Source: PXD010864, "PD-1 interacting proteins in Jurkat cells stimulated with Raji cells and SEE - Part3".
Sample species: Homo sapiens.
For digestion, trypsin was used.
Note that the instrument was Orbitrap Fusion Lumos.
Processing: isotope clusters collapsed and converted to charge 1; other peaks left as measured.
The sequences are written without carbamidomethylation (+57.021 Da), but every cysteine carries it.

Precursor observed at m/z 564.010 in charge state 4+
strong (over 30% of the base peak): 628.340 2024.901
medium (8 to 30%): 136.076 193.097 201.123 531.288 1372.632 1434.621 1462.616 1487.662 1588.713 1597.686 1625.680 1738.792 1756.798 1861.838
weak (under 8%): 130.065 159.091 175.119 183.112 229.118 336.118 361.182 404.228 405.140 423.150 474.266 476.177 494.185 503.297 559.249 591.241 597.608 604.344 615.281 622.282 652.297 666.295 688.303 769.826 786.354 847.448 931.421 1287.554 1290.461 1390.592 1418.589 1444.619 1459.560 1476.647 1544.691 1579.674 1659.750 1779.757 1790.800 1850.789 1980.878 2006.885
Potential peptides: no peptide assigned